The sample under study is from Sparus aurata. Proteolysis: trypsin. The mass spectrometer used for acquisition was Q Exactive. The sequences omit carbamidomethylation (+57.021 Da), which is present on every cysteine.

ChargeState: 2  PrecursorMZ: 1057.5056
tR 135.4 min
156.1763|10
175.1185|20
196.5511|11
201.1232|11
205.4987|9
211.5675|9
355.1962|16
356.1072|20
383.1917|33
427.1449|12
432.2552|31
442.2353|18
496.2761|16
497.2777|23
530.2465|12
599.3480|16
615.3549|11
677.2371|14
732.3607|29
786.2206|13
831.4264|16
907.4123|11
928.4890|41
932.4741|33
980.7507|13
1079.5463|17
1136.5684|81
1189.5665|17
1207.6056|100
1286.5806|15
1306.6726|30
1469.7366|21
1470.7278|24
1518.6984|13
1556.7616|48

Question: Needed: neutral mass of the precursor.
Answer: That works out to 2112.997 Da: (m/z − 1.00728) × 2.

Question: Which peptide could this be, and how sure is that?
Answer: EEDALSYVAGFTVANDVSAR - near certain

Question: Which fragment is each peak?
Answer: 175.1185 = y1, 201.1232 = internal-LS, 356.1072 = b3-H2O, 427.1449 = b4-H2O, 432.2552 = y4, 732.3607 = y7, 831.4264 = y8, 932.4741 = y9, 1079.5463 = y10, 1136.5684 = y11, 1207.6056 = y12, 1306.6726 = y13, 1469.7366 = y14, 1470.7278 = y14 13C, 1556.7616 = y15

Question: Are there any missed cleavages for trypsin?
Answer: Zero.

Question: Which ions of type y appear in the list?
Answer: y1, y4, y7, y8, y9, y10, y11, y12, y13, y14 and y15.

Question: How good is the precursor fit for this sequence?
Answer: Compared with the calculated m/z (1057.5055), the error amounts to +0.1 ppm.